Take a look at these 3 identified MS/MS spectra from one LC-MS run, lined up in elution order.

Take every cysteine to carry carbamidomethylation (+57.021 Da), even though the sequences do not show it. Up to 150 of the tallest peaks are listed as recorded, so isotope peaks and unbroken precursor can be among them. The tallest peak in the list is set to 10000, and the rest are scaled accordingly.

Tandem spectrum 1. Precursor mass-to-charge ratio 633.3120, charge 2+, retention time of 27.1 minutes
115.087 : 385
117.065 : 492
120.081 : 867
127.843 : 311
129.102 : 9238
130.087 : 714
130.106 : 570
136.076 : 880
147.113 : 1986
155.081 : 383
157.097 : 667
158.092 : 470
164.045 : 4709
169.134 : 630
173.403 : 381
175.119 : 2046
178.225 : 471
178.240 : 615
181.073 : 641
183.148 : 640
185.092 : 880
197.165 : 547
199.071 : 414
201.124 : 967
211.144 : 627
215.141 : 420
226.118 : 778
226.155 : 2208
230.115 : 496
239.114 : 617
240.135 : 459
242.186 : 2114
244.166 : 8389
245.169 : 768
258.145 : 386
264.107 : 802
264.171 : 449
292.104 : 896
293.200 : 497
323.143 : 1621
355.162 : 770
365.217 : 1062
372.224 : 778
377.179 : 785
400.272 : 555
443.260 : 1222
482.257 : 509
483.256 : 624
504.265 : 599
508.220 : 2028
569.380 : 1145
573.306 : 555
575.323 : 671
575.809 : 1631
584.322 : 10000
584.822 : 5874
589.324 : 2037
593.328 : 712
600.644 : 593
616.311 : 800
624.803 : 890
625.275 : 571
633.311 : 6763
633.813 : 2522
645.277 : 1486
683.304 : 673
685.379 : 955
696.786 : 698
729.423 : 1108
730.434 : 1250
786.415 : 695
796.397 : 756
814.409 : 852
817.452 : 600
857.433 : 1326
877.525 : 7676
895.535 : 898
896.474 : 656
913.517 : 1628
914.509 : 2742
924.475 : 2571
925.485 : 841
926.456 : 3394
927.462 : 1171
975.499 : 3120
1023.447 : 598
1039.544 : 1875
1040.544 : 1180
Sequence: KLS(+79.97)GDLEAGAPK (prob. 0.99)
Theoretical neutral mass: 1264.6064 Da
Explained intensity: 51%
Backbone bonds with an ion: 7 of 11
Order not shown by the fragments: K1-L2, G4-D5, L6-E7, G9-A10
Fragment ions:
- y1, 147.113
- y2, 244.166
- y4, 372.224
- y5, 443.260
- y7, 685.379
- y9, 857.433
- b2, 242.186
- y1-H2O, 129.102
- y1-NH3, 130.087
- y2-H2O, 226.155
- y10-H3PO4, 926.456
- y11-H3PO4, 1039.544
- b5-H3PO4, 483.256
- b10-H3PO4, 924.475
- precursor-H3PO4^2+, 584.322
- precursor-NH3^2+, 624.803
- precursor^2+, 633.311
- int GAP, 226.118
- y1-H2O iso1, 130.106
- y2 iso1, 245.169
- precursor-H3PO4^2+ iso1, 584.822
- precursor^2+ iso1, 633.813
- b10-H3PO4 iso1, 925.485
- y10-H3PO4 iso1, 927.462
- y11-H3PO4 iso1, 1040.544

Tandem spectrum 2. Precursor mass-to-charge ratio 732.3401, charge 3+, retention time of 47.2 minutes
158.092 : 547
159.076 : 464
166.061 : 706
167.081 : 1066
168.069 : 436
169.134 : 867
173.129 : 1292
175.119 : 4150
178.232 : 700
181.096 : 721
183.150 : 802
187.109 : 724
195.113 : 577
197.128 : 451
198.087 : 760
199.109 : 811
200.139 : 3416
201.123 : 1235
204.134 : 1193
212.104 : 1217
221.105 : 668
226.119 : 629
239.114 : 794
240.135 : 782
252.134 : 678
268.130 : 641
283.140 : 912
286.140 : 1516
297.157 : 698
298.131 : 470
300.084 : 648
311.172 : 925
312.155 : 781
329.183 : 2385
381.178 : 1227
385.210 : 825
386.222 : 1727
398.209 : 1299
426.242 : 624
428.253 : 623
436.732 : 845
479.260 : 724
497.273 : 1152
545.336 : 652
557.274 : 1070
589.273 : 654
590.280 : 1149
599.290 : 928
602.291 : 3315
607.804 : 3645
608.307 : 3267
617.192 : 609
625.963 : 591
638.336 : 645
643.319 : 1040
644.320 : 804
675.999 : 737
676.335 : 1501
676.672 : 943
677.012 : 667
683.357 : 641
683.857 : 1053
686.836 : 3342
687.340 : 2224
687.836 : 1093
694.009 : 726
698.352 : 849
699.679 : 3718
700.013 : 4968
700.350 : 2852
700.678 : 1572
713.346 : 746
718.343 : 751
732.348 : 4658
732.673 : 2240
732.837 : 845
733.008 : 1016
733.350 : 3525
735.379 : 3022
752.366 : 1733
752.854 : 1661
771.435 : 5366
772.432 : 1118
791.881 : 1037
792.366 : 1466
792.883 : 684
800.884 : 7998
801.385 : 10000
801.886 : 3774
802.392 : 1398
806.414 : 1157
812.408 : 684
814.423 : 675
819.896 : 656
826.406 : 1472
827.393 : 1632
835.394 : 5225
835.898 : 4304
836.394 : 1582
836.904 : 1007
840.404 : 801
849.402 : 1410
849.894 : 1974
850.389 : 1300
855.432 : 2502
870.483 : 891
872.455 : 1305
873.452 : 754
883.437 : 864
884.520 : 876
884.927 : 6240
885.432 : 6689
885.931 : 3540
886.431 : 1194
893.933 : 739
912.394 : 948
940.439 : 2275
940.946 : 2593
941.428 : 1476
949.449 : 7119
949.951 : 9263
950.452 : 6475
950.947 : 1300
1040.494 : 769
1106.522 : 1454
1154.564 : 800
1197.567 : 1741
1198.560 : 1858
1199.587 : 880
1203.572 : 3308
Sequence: AKEVS(+79.97)PMSAPNMPSIERDR (prob. 0.99)
Theoretical neutral mass: 2193.9912 Da
Explained intensity: 60%
Backbone bonds with an ion: 10 of 18
Order not shown by the fragments: A1-K2, P10-M12, P13-D18
Fragment ions:
- y1, 175.119
- y7, 872.455
- y7^2+, 436.732
- y10^2+, 607.804
- y11^2+, 643.319
- y12^2+, 686.836
- y13^2+, 752.366
- y14^2+, 800.884
- b2, 200.139
- b3, 329.183
- b4, 428.253
- b5^2+, 298.131
- y1-NH3, 158.092
- y4-H2O, 557.274
- y7-NH3, 855.432
- y10-NH3, 1197.567
- y10-NH3^2+, 599.290
- y14-H2O^2+, 791.881
- y14-NH3^2+, 792.366
- y15-H3PO4^2+, 835.394
- y16-H3PO4^2+, 884.927
- y17-H3PO4^2+, 949.449
- b3-H2O, 311.172
- b3-NH3, 312.155
- b5-H3PO4, 497.273
- b8-H3PO4, 812.408
- b9-H3PO4, 883.437
- b16-H3PO4^2+, 826.406
- precursor-H3PO4^3+, 699.679
- int SA, 159.076
- int SI-CO, 173.129
- int SI, 201.123
- int PN, 212.104
- int APN, 283.140
- int PSIERD, 698.352
- y10^2+ iso1, 608.307
- y12^2+ iso1, 687.340
- y12^2+ iso2, 687.836
- precursor-H3PO4^3+ iso1, 700.013
- precursor-H3PO4^3+ iso2, 700.350
- y14^2+ iso1, 801.385
- y14^2+ iso2, 801.886
- y14^2+ iso3, 802.392
- y15-H3PO4^2+ iso1, 835.898
- y15-H3PO4^2+ iso2, 836.394
- y7 iso1, 873.452
- y16-H3PO4^2+ iso1, 885.432
- y16-H3PO4^2+ iso2, 885.931
- y16-H3PO4^2+ iso3, 886.431
- y17-H3PO4^2+ iso1, 949.951
- y17-H3PO4^2+ iso2, 950.452
- y17-H3PO4^2+ iso3, 950.947
- y10-NH3 iso1, 1198.560

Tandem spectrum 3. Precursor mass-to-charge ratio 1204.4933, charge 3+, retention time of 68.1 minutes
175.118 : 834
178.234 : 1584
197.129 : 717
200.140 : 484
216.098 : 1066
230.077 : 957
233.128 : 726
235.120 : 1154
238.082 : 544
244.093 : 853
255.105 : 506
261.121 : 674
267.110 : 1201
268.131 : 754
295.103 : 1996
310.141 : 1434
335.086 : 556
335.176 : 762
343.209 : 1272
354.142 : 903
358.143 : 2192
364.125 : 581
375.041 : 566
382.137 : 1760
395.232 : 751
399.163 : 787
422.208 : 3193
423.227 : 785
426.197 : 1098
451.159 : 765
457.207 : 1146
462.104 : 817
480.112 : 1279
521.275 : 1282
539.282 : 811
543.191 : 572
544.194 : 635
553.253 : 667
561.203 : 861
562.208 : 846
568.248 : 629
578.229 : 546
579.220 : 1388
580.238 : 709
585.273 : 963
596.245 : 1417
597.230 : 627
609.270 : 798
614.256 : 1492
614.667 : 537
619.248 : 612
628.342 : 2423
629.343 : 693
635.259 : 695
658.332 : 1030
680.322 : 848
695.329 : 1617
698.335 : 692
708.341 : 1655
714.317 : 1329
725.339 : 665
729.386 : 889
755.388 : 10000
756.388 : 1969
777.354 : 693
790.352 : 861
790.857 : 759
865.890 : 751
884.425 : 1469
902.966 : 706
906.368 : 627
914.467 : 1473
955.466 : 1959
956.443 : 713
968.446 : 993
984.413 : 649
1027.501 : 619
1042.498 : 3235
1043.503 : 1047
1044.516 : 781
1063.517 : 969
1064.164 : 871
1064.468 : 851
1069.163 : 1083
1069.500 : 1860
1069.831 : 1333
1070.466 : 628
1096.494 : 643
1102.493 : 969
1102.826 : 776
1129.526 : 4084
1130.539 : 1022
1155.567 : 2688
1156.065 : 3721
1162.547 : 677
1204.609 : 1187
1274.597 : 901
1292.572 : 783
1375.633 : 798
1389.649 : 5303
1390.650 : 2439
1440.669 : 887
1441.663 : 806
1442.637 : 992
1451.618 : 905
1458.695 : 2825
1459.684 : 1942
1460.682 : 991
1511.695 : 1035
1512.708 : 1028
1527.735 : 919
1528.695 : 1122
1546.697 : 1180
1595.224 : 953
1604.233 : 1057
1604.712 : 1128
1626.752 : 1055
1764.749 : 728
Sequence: (-17.03)-QGS(+79.97)GSSQPM(+15.99)EVQEGYGFGSDDPYSSAEPHVSGMK (prob. 0.85)
Theoretical neutral mass: 3610.4178 Da
Explained intensity: 35%
Backbone bonds with an ion: 13 of 33
Order not shown by the fragments: Q1-S5, S6-Y15, G16-D21, G32-K34
Fragment ions:
- y3, 335.176
- y4, 422.208
- y5, 521.275
- y6, 658.332
- y7, 755.388
- y8, 884.425
- y9, 955.466
- y10, 1042.498
- y11, 1129.526
- y12, 1292.572
- y13, 1389.649
- y13^2+, 695.329
- y19^2+, 984.413
- b5, 480.112
- y12-H2O, 1274.597
- b3-H3PO4, 238.082
- b4-H3PO4, 295.103
- b5-H3PO4, 382.137
- b5-H2O, 462.104
- b7-H3PO4, 597.230
- y7 iso1, 756.388
- y10 iso1, 1043.503
- y10 iso2, 1044.516
- y11 iso1, 1130.539
- y13 iso1, 1390.650

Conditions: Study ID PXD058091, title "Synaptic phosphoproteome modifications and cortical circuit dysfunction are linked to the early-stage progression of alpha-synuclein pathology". Sampled organism(s): Mus musculus. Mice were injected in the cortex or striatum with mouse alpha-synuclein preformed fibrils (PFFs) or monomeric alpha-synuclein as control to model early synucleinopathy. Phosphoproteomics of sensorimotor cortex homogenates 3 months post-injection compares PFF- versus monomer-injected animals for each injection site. Sample details: strain: C57; material: sensorimotor cortex homogenate; treatment: monomeric alpha-synuclein (control); time: 3 months post-injection; extract: phosphopeptide enrichment (PolyMAC). Proteolysis: trypsin. Acquired on Orbitrap Fusion Lumos with HCD.